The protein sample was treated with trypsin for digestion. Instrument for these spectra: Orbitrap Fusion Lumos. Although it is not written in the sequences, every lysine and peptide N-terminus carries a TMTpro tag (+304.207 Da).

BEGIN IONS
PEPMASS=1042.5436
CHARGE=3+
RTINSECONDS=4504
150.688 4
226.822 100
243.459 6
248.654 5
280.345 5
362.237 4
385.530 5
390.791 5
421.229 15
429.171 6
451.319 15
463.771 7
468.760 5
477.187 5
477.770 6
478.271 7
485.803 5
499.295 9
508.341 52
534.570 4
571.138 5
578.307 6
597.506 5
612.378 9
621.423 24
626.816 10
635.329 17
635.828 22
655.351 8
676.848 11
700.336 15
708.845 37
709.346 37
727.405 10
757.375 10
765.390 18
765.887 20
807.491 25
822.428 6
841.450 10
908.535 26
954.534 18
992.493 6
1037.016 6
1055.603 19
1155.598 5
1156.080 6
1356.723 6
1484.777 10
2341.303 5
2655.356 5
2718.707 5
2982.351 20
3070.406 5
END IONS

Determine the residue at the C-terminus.
Lysine, K.

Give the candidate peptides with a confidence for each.
GHLDNISNNM[+15.9949]LLGADNAFTGEIGK
Probability correct: 99%

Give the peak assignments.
[(451.319, "y1"), (508.341, "y2"), (621.423, "y3"), (807.491, "y5"), (908.535, "y6"), (1055.603, "y7"), (362.237, "b1"), (499.295, "b2"), (612.378, "b3"), (727.405, "b4"), (841.450, "b5"), (421.229, "b5^2"), (954.534, "b6"), (477.770, "b6^2"), (1155.598, "b8"), (578.307, "b8^2"), (635.329, "b9^2"), (708.845, "b10^2"), (765.390, "b11^2"), (468.760, "b6-18^2"), (626.816, "b9-17^2"), (700.336, "b10-17^2"), (635.828, "b9^2 M+1"), (709.346, "b10^2 M+1"), (765.887, "b11^2 M+1")]

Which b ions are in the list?
b1, b2, b3, b4, b5, b6, b8, b9, b10 and b11.

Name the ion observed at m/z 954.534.
m/z 954.534 is assigned as b6, that is, the first 6 residues (GHLDNI), charge 1+.

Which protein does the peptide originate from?
Aconitate hydratase A (leuC, Q6MJJ3), residues 582 to 605.

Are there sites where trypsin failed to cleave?
Count: 0.